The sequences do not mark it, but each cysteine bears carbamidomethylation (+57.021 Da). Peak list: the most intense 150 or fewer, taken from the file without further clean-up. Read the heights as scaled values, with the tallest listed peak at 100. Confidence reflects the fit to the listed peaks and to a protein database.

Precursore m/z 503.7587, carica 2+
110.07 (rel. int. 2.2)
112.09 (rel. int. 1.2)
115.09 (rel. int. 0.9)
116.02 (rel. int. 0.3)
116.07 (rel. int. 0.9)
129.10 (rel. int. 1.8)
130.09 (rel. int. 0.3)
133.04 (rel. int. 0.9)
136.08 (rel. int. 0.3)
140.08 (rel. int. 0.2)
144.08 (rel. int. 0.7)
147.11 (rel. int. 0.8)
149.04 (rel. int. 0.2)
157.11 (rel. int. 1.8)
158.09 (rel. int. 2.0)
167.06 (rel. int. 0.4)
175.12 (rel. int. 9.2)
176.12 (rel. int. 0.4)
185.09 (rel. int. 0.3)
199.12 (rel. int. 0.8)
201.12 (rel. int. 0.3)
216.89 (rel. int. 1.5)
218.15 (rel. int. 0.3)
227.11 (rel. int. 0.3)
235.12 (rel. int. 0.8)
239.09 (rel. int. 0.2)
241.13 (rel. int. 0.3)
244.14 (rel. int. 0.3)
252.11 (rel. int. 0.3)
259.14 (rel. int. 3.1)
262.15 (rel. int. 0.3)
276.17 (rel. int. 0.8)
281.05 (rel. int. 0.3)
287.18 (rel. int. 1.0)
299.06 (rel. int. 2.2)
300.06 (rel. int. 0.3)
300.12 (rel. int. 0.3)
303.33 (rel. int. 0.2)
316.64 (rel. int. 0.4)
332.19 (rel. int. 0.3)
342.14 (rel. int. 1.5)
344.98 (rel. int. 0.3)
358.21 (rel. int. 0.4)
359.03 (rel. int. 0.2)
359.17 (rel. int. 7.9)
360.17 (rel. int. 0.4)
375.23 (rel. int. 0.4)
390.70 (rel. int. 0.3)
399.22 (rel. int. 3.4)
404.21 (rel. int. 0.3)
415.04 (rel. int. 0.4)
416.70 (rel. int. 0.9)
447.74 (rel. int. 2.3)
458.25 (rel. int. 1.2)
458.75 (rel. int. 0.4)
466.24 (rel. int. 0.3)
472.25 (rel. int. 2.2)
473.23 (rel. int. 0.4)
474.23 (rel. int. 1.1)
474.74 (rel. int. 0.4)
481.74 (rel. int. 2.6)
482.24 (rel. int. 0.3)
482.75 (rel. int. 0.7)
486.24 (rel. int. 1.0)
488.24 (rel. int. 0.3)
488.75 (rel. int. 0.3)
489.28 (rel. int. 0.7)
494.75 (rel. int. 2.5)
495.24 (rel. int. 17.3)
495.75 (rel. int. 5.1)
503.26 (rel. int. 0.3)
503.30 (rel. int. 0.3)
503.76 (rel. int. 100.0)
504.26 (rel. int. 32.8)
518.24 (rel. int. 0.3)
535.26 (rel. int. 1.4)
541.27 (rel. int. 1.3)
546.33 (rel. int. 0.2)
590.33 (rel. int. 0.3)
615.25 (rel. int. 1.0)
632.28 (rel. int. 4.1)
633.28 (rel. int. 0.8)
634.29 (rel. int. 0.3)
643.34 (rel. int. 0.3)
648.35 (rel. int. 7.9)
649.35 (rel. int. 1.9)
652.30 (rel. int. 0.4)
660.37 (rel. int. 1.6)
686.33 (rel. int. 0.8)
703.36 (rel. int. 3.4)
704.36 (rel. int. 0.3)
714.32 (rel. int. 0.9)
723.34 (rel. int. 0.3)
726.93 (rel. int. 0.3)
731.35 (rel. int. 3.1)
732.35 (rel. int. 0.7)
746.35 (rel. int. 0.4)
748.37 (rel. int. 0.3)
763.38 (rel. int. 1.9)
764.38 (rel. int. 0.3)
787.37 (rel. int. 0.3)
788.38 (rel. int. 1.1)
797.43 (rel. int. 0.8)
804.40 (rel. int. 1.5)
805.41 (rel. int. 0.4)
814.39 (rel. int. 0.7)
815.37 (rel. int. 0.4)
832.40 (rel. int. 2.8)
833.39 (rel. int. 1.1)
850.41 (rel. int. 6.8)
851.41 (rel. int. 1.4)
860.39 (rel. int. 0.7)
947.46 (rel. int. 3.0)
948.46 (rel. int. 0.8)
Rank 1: RSDICVTR
Certainty: 0.99
Other candidates: n/a
PTMs: only the fixed ones
Calculated mass: 1005.5026 Da
Error: +0.3 ppm
Share of listed intensity explained: 83%
Precursor neutral mass: 1005.503 Da
Termini: one end was not made by the enzyme
Labelled peaks: y1 (175.12), y2 (276.17), y3 (375.23), y4 (535.26), y5 (648.35), y6 (763.38), y7 (850.41), b2 (244.14), b3 (359.17), b4 (472.25), b5 (632.28), b5++ (316.64), b6 (731.35), b7 (832.40), b7++ (416.70), y1-H2O (157.11), y1-NH3 (158.09), y2-NH3 (259.14), y3-NH3 (358.21), y4-NH3 (518.24), y6-NH3 (746.35), b2-NH3 (227.11), b3-NH3 (342.14), b5-NH3 (615.25), b6-NH3 (714.32), b7-H2O (814.39), b7-NH3 (815.37), a6 (703.36), a7 (804.40), p-H2O++ (494.75), p-NH3++ (495.24), p++ (503.76), int VT (201.12), immonium R-NH3 (112.09), immonium C(cam) (133.04), y1 iso1 (176.12), b3 iso1 (360.17), p-NH3++ iso1 (495.75), p++ iso1 (504.26), b5 iso1 (633.28), b5 iso2 (634.29), y5 iso1 (649.35), a6 iso1 (704.36), b6 iso1 (732.35), y6 iso1 (764.38), a7 iso1 (805.41), y7 iso1 (851.41)

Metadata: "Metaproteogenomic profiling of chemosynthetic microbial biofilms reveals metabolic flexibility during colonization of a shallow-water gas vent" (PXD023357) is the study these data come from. The digestion used trypsin.